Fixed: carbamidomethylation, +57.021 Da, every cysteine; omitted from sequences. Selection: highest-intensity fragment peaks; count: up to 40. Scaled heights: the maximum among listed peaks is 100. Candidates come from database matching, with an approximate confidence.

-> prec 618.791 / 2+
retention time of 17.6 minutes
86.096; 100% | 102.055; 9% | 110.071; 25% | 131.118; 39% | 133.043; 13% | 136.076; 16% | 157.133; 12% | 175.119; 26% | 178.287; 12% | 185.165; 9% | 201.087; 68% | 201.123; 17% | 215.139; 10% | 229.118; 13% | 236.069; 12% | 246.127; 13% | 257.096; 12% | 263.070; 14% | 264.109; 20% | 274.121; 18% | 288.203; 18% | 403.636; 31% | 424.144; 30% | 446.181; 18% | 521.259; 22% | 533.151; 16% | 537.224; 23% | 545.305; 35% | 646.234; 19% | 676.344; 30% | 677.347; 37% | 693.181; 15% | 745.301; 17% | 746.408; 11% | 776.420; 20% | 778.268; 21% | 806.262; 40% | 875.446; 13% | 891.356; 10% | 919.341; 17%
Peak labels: 86.096 L/I immonium, 102.055 E immonium, 175.119 y1, 263.070 b2, 746.408 y6, 875.446 y7
Likeliest peptide: M[+15.9949]DVELTVEER
Confidence in the match: moderate
Observed mass: 1235.567 Da

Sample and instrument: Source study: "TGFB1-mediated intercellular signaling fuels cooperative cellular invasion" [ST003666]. The sample analysed here came from Homo sapiens. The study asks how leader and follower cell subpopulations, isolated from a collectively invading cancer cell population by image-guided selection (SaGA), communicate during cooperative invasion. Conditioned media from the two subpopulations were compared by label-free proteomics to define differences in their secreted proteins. Sample conditions: material: conditioned medium; strain: follower subpopulation. Protease for the digest: trypsin. These are HCD spectra acquired on Thermo Orbitrap Fusion Lumos Tribrid.